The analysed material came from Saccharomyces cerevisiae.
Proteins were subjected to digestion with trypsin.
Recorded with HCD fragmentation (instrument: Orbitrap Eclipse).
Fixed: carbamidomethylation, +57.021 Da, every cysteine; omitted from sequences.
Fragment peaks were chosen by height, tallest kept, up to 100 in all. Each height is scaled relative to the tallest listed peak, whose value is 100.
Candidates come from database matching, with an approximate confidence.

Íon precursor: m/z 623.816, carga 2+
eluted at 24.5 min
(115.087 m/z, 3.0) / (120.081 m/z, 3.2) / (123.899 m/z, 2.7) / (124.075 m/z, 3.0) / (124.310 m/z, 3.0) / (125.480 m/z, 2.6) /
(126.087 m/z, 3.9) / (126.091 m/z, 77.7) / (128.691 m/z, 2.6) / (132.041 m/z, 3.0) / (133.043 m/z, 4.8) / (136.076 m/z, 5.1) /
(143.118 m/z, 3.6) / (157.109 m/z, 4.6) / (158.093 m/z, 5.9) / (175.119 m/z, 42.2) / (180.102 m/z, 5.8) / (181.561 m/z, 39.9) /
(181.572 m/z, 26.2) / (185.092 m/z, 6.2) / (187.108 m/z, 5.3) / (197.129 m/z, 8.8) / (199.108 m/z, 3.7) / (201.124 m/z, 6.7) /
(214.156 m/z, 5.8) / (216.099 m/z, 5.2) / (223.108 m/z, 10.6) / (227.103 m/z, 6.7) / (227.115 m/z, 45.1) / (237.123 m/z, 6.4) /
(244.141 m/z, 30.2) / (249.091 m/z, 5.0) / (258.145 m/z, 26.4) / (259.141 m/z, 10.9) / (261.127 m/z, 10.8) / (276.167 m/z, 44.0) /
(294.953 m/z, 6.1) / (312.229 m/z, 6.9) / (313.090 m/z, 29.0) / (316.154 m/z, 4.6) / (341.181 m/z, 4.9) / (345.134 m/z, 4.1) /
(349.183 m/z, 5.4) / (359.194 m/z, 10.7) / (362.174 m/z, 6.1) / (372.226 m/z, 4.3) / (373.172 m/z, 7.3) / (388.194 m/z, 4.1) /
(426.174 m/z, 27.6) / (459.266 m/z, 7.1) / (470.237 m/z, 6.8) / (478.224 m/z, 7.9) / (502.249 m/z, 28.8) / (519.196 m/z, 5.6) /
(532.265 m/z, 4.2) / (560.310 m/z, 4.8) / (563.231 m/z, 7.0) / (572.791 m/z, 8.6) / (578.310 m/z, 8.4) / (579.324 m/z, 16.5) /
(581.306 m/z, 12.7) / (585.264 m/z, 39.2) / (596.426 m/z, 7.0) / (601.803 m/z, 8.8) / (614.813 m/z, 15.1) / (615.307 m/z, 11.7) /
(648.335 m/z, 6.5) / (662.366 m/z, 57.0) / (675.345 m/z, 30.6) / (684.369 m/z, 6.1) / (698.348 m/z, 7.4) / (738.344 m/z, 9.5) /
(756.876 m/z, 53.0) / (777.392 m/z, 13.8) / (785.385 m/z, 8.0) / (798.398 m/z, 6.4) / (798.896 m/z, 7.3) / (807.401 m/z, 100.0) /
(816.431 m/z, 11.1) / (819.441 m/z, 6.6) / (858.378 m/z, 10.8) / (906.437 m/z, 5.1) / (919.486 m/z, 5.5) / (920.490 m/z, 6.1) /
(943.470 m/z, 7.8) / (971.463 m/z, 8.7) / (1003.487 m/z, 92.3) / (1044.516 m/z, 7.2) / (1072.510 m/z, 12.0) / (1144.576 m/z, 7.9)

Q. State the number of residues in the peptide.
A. Its length is 10 residues.

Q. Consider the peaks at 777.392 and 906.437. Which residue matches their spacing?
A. The gap equals 129.045 and corresponds to glutamate (E), which has a residue mass of 129.043.

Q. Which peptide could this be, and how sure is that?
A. {"SRPEDLCITR": "secure, 99%"}

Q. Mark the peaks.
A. immonium C(cam) 133.043, y1-H2O+ 157.109, y1-NH3+ 158.093, y1+ 175.119, b2-NH3+ 227.115, b2+ 244.141, y2-NH3+ 259.141, y2+ 276.167, y3-NH3+ 372.226, b4+ 470.237, y8++ 502.249, b5+ 585.264, prec-H2O++ 614.813, prec-NH3++ 615.307, y5+ 662.366, b6+ 698.348, y6+ 777.392, b7+ 858.378, y7+ 906.437, a8+ 943.470, b8+ 971.463, y8+ 1003.487, a9+ 1044.516, b9+ 1072.510

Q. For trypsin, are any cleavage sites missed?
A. Count: 0.

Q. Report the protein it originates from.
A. Acetylornithine aminotransferase, mitochondrial (ARG8, P18544), residues 29 to 38.

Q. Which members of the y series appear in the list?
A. y1, y2, y5, y6, y7 and y8.

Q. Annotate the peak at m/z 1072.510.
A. Peak m/z 1072.510 -> b9+: the first 9 residues (SRPEDLCIT), charge 1+.